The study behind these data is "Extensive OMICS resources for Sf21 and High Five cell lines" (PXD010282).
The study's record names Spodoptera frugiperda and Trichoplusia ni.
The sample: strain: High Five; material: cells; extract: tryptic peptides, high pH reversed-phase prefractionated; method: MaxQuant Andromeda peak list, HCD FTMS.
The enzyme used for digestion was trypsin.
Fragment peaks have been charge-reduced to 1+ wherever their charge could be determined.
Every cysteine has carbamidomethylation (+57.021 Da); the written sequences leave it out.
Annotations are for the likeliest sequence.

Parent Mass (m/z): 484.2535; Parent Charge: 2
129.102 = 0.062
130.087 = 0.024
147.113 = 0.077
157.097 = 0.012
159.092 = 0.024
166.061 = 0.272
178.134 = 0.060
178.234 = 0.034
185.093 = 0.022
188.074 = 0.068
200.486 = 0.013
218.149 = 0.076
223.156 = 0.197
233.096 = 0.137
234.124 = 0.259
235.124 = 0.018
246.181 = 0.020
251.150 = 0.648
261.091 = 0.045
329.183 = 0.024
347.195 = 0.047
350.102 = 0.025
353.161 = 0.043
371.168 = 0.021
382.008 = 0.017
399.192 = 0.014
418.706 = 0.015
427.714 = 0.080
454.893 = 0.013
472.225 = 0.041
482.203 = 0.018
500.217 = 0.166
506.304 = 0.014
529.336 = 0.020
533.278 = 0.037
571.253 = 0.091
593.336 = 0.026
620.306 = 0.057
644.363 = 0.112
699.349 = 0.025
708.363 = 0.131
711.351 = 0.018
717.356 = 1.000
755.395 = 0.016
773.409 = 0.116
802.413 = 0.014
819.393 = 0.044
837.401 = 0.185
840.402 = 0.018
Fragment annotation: {"y1-H2O": 129.10, "y1-NH3": 130.09, "y1": 147.11, "PS-CO internal": 157.10, "imm. W": 159.09, "PS internal": 185.09, "y2": 218.15, "a2": 223.16, "b2": 251.15, "y3-H2O": 329.18, "y3": 347.20, "y7-H2O 2+": 418.71, "y7 2+": 427.71, "PSWE internal": 500.22, "y4": 533.28, "PSWEA internal": 571.25, "y5": 620.31, "y6-H2O": 699.35, "y6": 717.36, "y7-NH3": 837.40}
Peptide candidates: {"LHPSWEAK": 0.99}
Formula: C45H66N12O12 | Mass error: +0.1 ppm | Matched intensity: 64% | Backbone bonds with an ion: 7 of 7 | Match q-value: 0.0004 | Precursor neutral mass: 966.492 Da | Residues the ladder does not order: none